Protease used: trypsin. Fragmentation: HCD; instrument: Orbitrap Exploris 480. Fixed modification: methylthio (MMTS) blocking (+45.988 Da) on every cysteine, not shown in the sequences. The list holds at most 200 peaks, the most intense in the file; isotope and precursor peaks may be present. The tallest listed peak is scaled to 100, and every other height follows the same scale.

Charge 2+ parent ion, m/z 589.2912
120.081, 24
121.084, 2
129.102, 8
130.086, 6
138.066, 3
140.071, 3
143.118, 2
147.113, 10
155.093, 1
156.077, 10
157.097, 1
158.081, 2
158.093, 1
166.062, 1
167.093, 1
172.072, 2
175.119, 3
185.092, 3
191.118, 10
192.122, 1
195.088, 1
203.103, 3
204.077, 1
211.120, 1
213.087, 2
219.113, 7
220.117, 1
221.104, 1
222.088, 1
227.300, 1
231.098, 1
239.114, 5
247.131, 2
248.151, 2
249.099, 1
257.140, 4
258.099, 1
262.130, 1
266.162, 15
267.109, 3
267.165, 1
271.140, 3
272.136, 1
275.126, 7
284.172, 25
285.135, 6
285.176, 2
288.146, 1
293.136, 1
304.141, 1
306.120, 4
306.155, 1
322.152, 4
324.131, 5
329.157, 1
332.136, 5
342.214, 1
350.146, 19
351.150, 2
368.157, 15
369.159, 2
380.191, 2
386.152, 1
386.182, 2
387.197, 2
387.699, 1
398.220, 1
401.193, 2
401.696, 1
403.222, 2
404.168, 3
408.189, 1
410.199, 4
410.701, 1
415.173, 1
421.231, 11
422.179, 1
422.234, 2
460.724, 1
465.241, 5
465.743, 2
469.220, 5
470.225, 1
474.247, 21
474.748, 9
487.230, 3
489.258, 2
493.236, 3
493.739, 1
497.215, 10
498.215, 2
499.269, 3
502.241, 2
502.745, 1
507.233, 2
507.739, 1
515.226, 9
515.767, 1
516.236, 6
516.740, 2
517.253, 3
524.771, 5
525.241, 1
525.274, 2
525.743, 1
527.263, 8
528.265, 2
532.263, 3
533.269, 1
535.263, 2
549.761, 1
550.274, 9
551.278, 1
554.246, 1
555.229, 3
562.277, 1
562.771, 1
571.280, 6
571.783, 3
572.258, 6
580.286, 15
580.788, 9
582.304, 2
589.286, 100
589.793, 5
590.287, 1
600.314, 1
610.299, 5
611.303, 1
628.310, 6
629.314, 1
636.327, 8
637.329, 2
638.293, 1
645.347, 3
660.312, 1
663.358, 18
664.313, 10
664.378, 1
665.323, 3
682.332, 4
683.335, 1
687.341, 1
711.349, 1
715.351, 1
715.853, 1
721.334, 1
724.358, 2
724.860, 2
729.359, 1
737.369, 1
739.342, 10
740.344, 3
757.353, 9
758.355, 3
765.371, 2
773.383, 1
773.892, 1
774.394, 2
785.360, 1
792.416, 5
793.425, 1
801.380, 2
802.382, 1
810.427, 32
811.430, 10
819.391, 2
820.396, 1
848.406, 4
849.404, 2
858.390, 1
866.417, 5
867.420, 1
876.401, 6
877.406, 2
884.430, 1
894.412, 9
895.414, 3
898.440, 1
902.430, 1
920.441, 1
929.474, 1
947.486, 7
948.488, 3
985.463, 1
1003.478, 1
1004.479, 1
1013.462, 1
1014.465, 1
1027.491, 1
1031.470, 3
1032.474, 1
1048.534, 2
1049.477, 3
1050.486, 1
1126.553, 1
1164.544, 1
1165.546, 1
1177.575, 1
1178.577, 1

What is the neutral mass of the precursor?
Take the m/z, subtract 1.00728, multiply what remains by 2, and you get 1176.568 Da.

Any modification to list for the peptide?
No reportable modification.

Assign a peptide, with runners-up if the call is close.
ETHFIEHHK
ID confidence: 99%

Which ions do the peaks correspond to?
y6 at 810.427 | y2 at 284.172 | Imm-F at 120.081 | y7 2+ at 474.247 | b3-H2O at 350.146 | y5 at 663.358 | y2-H2O at 266.162 | p-H2O 2+ at 580.286 | b3 at 368.157 | y3 at 421.231 | y6 isotope at 811.430 | b6-H2O at 739.342 | b4-H2O at 497.215 | y1 at 147.113 | b6 at 757.353 | b4 at 515.226 | y7 2+ isotope at 474.748 | y4 at 550.274 | p-H2O 2+ isotope at 580.788 | b7 at 894.412 | y1-H2O at 129.102 | int(HFIE) at 527.263 | y7 at 947.486 | int(HH) at 275.126 | b7-H2O at 876.401 | y1-NH3 at 130.086 | b5 at 628.310 | b8 2+ at 516.236 | int(HF) at 285.135 | int(TH) at 239.114 | b5-H2O at 610.299 | y8 2+ at 524.771 | y7-H2O 2+ at 465.241 | a7 at 866.417 | y6-H2O at 792.416 | int(HF-CO) at 257.140 | b8 at 1031.470 | y5-H2O at 645.347 | y4-H2O at 532.263 | b6-H2O isotope at 740.344 | a4 at 487.230 | int(EHH) at 404.168 | y7 isotope at 948.488 | b6 isotope at 758.355 | int(IEHH) at 517.253 | int(EH) at 267.109 | a2 at 203.103 | b7 isotope at 895.414 | int(THFI) at 499.269 | int(THF) at 386.182 | y7-H2O 2+ isotope at 465.743 | int(IEH) at 380.191 | b8 2+ isotope at 516.740 | b7-H2O isotope at 877.406 | y8 at 1048.534 | b3-H2O isotope at 351.150 | y2 isotope at 285.176 | b3 isotope at 369.159 | y3-H2O at 403.222 | y8 2+ isotope at 525.274 | y3 isotope at 422.234 | b8-H2O 2+ at 507.233 | Imm-F isotope at 121.084 | b2-H2O at 213.087 | int(HH-CO) at 247.131 | b4-H2O isotope at 498.215 | int(HFIE) isotope at 528.265 | a7 isotope at 867.420 | y4 isotope at 551.278 | p at 1177.575 | b5-H2O isotope at 611.303 | b5 isotope at 629.314 | y8-H2O 2+ at 515.767 | y2-H2O isotope at 267.165 | y6-H2O isotope at 793.425 | int(HFI) at 398.220 | b2 at 231.098 | p isotope at 1178.577 | a8 at 1003.478 | b8 isotope at 1032.474 | a5 at 600.314 | b8-H2O at 1013.462 | int(TH-H2O) at 221.104 | y7-H2O at 929.474 | int(EH-H2O) at 249.099 | a6 at 729.359 | int(TH-CO) at 211.120 | a8 isotope at 1004.479 | b8-H2O 2+ isotope at 507.739 | b8-H2O isotope at 1014.465 | y4-H2O isotope at 533.269

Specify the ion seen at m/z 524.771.
The signal at m/z 524.771 corresponds to y8 2+, namely the last 8 residues (THFIEHHK), charge 2+.

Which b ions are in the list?
b2, b3, b4, b5, b6, b7 and b8.